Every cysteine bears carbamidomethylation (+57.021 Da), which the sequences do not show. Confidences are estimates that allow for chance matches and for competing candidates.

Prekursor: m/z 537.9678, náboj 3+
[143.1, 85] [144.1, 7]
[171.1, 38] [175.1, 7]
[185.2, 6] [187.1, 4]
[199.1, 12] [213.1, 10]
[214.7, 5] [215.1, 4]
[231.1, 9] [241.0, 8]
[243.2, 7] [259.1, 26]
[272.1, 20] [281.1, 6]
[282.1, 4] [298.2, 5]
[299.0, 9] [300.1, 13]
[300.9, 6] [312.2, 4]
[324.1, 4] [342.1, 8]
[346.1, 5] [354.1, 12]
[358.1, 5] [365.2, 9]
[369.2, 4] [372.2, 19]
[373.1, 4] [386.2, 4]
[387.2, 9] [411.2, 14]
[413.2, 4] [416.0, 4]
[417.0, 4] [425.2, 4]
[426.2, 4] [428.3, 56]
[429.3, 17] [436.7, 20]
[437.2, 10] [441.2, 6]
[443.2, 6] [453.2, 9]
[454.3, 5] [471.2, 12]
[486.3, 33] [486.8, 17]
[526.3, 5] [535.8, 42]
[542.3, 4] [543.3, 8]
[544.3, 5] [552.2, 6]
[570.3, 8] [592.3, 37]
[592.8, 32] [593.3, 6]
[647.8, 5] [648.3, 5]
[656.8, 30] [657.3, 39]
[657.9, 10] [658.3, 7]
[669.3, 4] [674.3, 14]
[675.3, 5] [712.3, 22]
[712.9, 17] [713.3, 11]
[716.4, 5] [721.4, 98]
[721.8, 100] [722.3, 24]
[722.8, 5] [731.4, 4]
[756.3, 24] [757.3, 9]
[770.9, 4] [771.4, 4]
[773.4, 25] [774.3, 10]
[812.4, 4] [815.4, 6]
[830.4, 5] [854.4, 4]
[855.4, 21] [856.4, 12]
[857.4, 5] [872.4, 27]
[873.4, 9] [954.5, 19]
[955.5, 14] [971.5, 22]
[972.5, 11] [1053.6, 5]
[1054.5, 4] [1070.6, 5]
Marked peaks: 175.1 [y1 +R]; 428.3 [y3 +RP]; 543.3 [y4 +D]; 674.3 [y5 +M]; 773.4 [y6 +V]; 387.2 [y6++]; 872.4 [y7 +V]; 436.7 [y7++]; 971.5 [y8 +V]; 486.3 [y8++]; 1070.6 [y9 +V]; 592.3 [y10++ +L]; 656.8 [y11++ +E]; 721.8 [y12++ +E]; 770.9 [y13++ +V]; 171.1 [b2 +AV]; 300.1 [b3 +E]; 542.3 [b5 +EL]; 756.3 [y6-NH3]; 854.4 [y7-H2O]; 855.4 [y7-NH3]; 954.5 [y8-NH3]; 1053.6 [y9-NH3]; 143.1 [a2]; 272.1 [y2 or a3]; 535.8 [y9++ or b10++]; 675.3 [y5 M+1]; 757.3 [y6-NH3 M+1]; 774.3 [y6 M+1]; 856.4 [y7-NH3 M+1]; 873.4 [y7 M+1]; 955.5 [y8-NH3 M+1]; 972.5 [y8 M+1]; 1054.5 [y9-NH3 M+1]
Peptide: AVEELVVVVMDRPR
Conf.: 0.99
Chemical formula: C70H122N20O21S
Theoretical neutral mass: 1610.8814 Da
Matched intensity: 53%
Bond coverage: 12 of 13
Protein's organism: Trichodesmium erythraeum

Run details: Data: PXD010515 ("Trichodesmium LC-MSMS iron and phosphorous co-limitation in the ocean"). The sample derives from Trichodesmium erythraeum IMS101. The sample: strain: IMS101. Proteolysis was carried out with trypsin. MS instrument: Orbitrap Fusion. Fragments were measured at unit resolution, so match them within 0.5 m/z.